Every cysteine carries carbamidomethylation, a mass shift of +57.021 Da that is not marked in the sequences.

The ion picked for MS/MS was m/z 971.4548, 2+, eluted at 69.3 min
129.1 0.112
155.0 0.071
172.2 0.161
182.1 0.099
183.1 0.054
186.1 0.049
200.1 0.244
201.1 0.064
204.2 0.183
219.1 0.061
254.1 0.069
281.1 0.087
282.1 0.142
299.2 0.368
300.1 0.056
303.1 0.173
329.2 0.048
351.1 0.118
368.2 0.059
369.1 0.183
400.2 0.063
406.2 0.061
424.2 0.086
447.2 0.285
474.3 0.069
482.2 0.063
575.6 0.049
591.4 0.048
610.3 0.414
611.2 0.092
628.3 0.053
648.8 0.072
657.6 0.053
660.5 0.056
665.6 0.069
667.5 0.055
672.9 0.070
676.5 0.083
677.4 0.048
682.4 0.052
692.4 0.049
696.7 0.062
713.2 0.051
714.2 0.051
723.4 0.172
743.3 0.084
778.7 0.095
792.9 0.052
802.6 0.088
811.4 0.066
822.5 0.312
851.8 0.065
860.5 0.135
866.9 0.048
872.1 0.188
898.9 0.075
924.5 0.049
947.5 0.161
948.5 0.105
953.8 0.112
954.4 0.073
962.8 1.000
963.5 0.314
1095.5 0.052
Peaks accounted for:
- y_2 +GK, 204.2
- y_3 +V, 303.1
- y_5 +GS, 447.2
- y_6 +Y, 610.3
- y_7 +I, 723.4
- y_8 +H, 860.5
- y_9 +S, 947.5
- y_9 2+, 474.3
- y_11 2+ +SF, 591.4
- y_12 2+ +D, 648.8
- y_14 2+ +ME, 778.7
- y_15 2+ +S, 822.5
- y_16 2+ +V, 872.1
- b_2 +QA, 200.1
- b_3 +V, 299.2
- y_1-H2O, 129.1
- y_2-H2O, 186.1
- b_2-H2O, 182.1
- b_3-H2O, 281.1
- b_3-NH3, 282.1
- b_4-H2O, 368.2
- b_4-NH3, 369.1
- b_6-H2O, 628.3
- b_7-H2O, 743.3
- a_2, 172.2
- prec-H2O 2+, 962.8
- y_6 13C, 611.2
- y_9 13C, 948.5
Proposed peptides:
- QAVSMEDSFSHIYGSVGK [firm]
Calculated mass: 1940.8938 Da; Precursor error: +0.6 ppm; Explained intensity: 67%; Cleavages seen: 12 of 17; Measured neutral mass: 1940.895 Da; Stretches of unproven order: Q1-A2, M5-E6, S8-F9, G14-S15, G17-K18

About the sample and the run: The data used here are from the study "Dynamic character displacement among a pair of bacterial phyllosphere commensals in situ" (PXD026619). The study covers Rhizobium sp. Leaf68 and Sphingomonas sp. Leaf257. Enzyme used for proteolysis: trypsin. Peptides were fragmented with HCD and the spectra were recorded on Orbitrap Fusion. Low-resolution MS/MS; allow 0.5 m/z on fragment masses.